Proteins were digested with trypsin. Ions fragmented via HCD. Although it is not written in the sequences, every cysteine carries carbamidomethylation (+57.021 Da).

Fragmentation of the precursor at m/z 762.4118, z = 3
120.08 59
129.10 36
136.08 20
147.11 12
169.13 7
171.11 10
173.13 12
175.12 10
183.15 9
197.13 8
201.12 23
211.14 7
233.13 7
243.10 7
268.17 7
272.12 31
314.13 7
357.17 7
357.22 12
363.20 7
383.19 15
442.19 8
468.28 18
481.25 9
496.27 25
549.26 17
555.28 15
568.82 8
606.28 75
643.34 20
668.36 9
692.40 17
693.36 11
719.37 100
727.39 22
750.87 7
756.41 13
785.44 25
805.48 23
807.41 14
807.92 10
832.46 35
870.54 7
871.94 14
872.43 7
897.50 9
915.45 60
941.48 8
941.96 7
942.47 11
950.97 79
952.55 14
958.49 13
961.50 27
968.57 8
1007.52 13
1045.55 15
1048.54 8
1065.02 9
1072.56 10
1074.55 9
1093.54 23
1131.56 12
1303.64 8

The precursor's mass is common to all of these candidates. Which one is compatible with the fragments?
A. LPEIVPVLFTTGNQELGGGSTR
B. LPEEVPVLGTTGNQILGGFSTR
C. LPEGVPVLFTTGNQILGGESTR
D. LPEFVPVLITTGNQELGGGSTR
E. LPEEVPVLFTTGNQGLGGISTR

The answer is LPEGVPVLFTTGNQILGGESTR, option C. b and y ions matched in the spectrum: 3 for A, 3 for B, 12 for C, 3 for D and 3 for E.

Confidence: very strong
Assignments:
ion	m/z
y7	719.37
y6	606.28
immonium F	120.08
y8	832.46
b5	496.27
b8	805.48
a5	468.28
b7	692.40
y5	549.26
int(PEGV)	383.19
b9	952.55
y1	175.12
a2	183.15
y10	1074.55
y3	363.20
b2	211.14
int(LGGE)	357.17